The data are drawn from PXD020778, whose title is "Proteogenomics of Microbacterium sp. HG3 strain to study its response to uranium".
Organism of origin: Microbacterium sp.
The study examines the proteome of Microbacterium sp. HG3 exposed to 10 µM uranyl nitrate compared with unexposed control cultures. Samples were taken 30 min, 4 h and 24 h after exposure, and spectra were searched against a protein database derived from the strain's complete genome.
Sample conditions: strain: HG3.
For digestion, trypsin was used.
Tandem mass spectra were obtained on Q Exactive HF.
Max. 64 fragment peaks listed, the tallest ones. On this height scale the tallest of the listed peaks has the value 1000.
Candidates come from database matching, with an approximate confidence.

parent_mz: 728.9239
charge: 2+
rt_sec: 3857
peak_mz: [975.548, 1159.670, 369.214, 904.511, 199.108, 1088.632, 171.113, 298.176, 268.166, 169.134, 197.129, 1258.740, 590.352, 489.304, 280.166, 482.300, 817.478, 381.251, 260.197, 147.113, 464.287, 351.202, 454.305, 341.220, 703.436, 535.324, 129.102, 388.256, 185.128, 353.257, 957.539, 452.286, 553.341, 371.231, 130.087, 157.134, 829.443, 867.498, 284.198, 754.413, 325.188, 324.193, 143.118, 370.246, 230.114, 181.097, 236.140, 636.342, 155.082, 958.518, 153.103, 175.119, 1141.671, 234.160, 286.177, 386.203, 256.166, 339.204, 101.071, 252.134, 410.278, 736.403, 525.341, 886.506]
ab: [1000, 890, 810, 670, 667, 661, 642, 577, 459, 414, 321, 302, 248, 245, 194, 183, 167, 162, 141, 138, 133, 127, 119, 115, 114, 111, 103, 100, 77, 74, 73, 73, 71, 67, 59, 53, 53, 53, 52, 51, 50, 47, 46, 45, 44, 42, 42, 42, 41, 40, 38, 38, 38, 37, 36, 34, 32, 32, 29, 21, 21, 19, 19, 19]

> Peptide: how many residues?
14 residues.

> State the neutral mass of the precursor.
1455.833 Da, from (m/z − 1.00728) × 2.

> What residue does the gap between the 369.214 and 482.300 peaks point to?
Gap: 113.086 | Match: leucine or isoleucine (L/I) | Residue mass: 113.084

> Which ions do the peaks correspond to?
975.548 y9
1159.670 y11
369.214 b4
904.511 y8
199.108 b2
1088.632 y10
171.113 a2
298.176 b3
268.166 int. PVA
169.134 int. PV-CO
197.129 int. PV
1258.740 y12
590.352 y5
489.304 y4
280.166 b3-H2O
482.300 b5
817.478 y7
381.251 int. PVAL
260.197 y2
147.113 y1
464.287 b5-H2O
351.202 b4-H2O
454.305 a5
341.220 a4
703.436 y6
535.324 b6-H2O
129.102 y1-H2O
388.256 y3
185.128 int. AL
957.539 y9-H2O
452.286 int. PVALA
553.341 b6
371.231 y3-NH3
130.087 y1-NH3
157.134 int. AL-CO
867.498 b9
284.198 int. VAL
754.413 b8
370.246 y3-H2O
230.114 int. TQ
181.097 b2-H2O
958.518 y9-NH3
386.203 int. LASN
256.166 int. ALA
101.071 Q immonium
736.403 b8-H2O
525.341 a6
886.506 y8-H2O

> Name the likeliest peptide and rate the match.
  TPVALASNLTTQLK - near certain